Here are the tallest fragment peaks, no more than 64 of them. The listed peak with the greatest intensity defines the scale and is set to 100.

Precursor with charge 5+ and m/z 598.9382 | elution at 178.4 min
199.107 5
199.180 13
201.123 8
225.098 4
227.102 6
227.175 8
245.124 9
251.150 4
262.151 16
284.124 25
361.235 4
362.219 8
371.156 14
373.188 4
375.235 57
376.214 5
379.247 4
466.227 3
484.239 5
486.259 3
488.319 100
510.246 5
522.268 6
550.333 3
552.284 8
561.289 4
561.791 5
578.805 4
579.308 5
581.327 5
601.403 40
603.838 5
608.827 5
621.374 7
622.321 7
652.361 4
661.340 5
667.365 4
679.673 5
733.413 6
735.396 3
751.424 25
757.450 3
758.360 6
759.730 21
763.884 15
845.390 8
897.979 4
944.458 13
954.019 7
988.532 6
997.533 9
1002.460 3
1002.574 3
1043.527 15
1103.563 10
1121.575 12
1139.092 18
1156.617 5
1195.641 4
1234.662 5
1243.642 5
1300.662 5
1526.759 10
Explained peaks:
y2	262.151
y3	375.235
y4	488.319
y5	601.403
b3	379.247
b5	652.361
b6	751.424
b6^2	376.214
b10	1121.575
b10^2	561.289
b11	1234.662
b12^2	667.365
b17^2	954.019
b18^2	997.533
b21^2	1139.092
b21^3	759.730
b22^2	1195.641
y2-NH3	245.124
b3-H2O	361.235
b3-NH3	362.219
b6-H2O	733.413
b10-H2O	1103.563
b10-H2O^2	552.284
b11-H2O^2	608.827
b18-H2O^2	988.532
int. PE-CO	199.107
int. II-CO	199.180
int. SI	201.123
int. HS	225.098
int. PE	227.102
int. II	227.175
int. LH	251.150
int. PEG	284.124
int. PEGS	371.156
int. SWV	373.188
int. PEGSI	484.239
int. HSWV	510.246
b10^2 M+1	561.791
Sequence: KLHSWVPEGSIVVSHHLSPADIILLSR, very strong
Modified residues: none; Calculated mass: 2989.6502 Da; Explained intensity: 76%; Backbone bonds with an ion: 13 of 26; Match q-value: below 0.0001; Species: Chlorobaculum tepidum; Observed mass: 2989.655 Da

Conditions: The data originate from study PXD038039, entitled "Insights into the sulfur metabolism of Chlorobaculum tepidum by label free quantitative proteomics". This sample is of Chlorobaculum tepidum TLS origin. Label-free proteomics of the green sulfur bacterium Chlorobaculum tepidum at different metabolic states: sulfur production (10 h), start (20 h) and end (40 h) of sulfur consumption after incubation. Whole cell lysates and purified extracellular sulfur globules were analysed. The sample: material: whole cell lysate; time: 20 hours post incubation. The peptides result from digestion with trypsin. MS/MS fragmentation: HCD.